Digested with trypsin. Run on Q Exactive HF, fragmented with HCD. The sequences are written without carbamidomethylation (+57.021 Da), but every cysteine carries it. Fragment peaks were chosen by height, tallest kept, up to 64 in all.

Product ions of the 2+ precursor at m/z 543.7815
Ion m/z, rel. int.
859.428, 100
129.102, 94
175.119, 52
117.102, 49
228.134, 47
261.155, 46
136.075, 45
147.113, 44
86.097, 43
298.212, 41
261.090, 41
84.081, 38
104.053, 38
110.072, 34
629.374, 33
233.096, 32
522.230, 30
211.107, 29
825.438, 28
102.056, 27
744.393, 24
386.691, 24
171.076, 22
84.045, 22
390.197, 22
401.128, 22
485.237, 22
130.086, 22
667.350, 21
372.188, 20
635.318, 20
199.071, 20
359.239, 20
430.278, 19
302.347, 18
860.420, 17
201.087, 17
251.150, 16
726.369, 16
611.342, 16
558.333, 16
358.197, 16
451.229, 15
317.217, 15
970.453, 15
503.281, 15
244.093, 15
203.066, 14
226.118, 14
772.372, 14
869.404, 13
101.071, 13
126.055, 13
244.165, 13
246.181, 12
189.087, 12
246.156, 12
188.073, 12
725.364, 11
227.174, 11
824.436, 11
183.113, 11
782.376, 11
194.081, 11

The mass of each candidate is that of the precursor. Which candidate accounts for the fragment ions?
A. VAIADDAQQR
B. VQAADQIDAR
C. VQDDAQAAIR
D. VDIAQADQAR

C fits best. b and y ions that find a matching peak: 1 for A, 6 for B, 8 for C and 2 for D.

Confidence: 99%
Interpreted peaks:
ion	m/z
y1	175.119
y3	359.239
y4	430.278
y5	558.333
y6	629.374
y7	744.393
y8	859.428
b2	228.134
y9-17	970.453
y9-18(2+)	485.237
b2-17	211.107
imm Q-17	84.045
imm L/I	86.097
imm Q	101.071